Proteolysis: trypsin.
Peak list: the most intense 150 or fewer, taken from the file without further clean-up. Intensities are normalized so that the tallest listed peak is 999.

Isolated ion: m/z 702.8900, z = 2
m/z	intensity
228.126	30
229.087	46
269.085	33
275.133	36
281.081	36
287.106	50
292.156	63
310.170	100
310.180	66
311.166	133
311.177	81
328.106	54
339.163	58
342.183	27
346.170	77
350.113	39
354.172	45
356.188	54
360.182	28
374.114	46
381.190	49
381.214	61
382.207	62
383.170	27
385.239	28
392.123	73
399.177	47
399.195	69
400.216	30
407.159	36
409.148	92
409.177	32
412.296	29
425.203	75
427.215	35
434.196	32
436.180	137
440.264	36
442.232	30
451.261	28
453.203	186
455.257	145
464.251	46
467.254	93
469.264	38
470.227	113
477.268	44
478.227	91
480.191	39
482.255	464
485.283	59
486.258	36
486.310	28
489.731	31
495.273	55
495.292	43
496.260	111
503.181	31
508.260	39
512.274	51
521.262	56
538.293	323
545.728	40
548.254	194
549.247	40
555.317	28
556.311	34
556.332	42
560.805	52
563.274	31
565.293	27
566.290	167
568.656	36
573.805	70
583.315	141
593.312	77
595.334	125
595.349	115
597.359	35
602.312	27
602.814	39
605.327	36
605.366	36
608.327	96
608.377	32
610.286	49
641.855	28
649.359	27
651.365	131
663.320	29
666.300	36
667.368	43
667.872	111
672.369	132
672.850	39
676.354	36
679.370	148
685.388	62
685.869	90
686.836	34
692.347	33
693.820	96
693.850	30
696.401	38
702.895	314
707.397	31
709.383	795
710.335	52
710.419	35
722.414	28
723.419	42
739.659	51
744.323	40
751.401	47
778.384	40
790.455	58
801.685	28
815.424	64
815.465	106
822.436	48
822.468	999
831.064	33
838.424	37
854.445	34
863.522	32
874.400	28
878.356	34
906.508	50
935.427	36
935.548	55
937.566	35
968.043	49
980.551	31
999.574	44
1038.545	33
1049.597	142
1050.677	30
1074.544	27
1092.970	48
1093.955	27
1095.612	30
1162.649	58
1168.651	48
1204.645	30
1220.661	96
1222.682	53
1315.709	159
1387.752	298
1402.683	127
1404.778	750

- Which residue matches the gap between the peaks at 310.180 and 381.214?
  For a gap of 71.034, the match is alanine (A), with residue mass 71.037.

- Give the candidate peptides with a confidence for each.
  ALGNNLINLTAYK
Conf.: near certain, 99%

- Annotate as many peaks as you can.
  310.180 = y2 +YK, 381.214 = y3 +A, 482.255 = y4 +T, 595.349 = y5 +L, 709.383 = y6 +N, 822.468 = y7 +I, 935.548 = y8 +L, 1049.597 = y9 +N, 1220.661 = y11 +GN, 667.368 = y12 2+ +L, 356.188 = b4, 470.227 = b5 +N, 583.315 = b6 +L, 696.401 = b7 +I, 1095.612 = b11, 464.251 = y4-H2O, 692.347 = y6-NH3, 573.805 = y10-NH3 2+, 602.312 = y11-NH3 2+, 1315.709 = y12-H2O, 339.163 = b4-NH3, 453.203 = b5-NH3, 566.290 = b6-NH3, 679.370 = b7-NH3, 906.508 = b9-NH3, 702.895 = precursor 2+, 1404.778 = precursor, 399.195 = internal LGNN, 400.216 = internal NLTA, 455.257 = internal NNLI, 602.814 = y11-NH3 2+ iso1

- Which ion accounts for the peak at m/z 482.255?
  m/z 482.255 is assigned as y4, that is, the last 4 residues (TAYK), charge 1+.

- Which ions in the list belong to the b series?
  b4, b5, b6, b7 and b11.